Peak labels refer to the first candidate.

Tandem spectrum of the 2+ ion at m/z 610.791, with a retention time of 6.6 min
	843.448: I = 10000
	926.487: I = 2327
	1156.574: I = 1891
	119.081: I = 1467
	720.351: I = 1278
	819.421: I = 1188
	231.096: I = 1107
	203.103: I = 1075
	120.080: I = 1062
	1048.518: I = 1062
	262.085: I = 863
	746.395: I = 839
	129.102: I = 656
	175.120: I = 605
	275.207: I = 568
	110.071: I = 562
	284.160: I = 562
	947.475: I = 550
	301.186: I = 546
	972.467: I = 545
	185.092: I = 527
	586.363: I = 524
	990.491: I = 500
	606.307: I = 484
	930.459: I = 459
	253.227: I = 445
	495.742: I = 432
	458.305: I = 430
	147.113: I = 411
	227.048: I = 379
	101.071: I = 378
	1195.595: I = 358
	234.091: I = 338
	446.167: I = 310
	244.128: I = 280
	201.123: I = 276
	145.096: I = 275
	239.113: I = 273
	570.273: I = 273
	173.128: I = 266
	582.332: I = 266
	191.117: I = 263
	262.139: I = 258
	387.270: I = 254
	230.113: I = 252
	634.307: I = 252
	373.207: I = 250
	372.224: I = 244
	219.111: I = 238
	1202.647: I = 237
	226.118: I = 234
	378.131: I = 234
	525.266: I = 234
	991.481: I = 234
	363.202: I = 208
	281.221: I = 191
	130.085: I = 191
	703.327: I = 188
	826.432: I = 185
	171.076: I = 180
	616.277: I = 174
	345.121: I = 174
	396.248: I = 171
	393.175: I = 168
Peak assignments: {"175.120": "y1", "387.270": "y3", "458.305": "y4", "586.363": "y5", "746.395": "y6", "843.448": "y7", "990.491": "y8", "495.742": "y8++", "231.096": "b2", "378.131": "b3", "826.432": "y7-NH3", "926.487": "y8-CH4SO", "203.103": "a2", "101.071": "Imm-Q"}
First choice: TEM[+15.9949]PC[+57.0215]QALVR 99%
Chemical formula: C49H85N15O17S2
Explained intensity: 45%
Cleavages seen: 7 of 9
Neutral mass: 1219.567 Da
Residues the ladder does not order: T1-E2, L8-V9

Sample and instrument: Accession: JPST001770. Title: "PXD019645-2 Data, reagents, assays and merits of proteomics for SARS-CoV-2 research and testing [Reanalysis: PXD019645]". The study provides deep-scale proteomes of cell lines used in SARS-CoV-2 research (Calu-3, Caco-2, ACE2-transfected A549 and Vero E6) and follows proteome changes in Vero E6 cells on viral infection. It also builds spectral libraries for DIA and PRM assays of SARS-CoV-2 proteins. Digested with trypsin. Mass spectrometer used: Orbitrap Fusion Lumos.